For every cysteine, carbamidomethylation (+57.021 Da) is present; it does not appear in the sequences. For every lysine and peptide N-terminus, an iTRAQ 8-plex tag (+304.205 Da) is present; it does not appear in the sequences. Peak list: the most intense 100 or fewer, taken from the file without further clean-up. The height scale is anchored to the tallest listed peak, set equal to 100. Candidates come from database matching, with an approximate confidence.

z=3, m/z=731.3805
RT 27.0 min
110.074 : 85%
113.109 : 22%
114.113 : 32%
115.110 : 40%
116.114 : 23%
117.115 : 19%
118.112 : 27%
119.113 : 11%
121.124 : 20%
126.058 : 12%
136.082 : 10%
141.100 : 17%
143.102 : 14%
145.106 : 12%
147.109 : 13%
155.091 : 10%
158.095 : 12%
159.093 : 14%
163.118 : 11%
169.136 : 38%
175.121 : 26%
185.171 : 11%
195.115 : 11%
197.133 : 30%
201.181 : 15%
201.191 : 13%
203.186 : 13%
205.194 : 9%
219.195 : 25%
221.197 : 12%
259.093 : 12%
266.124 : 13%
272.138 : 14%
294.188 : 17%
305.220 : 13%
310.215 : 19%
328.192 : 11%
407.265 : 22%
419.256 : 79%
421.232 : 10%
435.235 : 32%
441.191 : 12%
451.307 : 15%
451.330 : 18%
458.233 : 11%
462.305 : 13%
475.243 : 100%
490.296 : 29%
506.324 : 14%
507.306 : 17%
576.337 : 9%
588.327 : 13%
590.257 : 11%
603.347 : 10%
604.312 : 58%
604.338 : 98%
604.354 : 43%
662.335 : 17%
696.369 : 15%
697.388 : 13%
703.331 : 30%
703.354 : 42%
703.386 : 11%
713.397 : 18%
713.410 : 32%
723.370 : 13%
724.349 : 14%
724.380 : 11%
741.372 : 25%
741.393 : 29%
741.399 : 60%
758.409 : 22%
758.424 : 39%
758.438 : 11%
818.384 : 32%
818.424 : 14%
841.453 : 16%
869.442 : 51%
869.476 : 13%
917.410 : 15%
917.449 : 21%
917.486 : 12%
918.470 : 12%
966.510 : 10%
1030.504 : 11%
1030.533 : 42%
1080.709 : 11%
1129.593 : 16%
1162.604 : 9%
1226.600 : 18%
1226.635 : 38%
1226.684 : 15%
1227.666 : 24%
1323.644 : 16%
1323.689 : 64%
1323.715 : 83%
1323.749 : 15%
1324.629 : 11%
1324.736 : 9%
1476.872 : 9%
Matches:
  NANHQPPVLVDLDWNR - secure, 99%
Molecular formula: C90[13C]7H150N29[15N]O28
Mass error: -11.1 ppm
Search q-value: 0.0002
Precursor neutral mass: 2191.120 Da
Assignments:
y3 475.243
b3 604.338
immonium H 110.074
y11 1323.715
b1 419.256
b5 869.442
y5 703.354
y8 1030.533
reporter ion 115.110
y10 1226.635
b5++ 435.235
y6 818.384
reporter ion 114.113
b2 490.296
b4 741.393
reporter ion 118.112
y1 175.121
reporter ion 116.114
PPVL internal 407.265
reporter ion 113.109
y7 917.449
reporter ion 117.115
PVL internal 310.215
a4 713.397
y9 1129.593
immonium W 159.093
y2-NH3 272.138
a2 462.305
HQ internal 266.124
b4-H2O 723.370
y1-NH3 158.095
b4-H2O M+1 724.380
reporter ion 119.113
y4 590.257
PP internal 195.115
b6 966.510
a3 576.337

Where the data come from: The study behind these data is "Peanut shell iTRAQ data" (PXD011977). The sample material stems from Arachis hypogaea. Experimental condition: run type: fraction series; material: shell; extract: high-pH reversed-phase peptide fraction; itraq channels: mixed treatment conditions. For digestion, trypsin was used. For these measurements the instrument was TripleTOF 5600.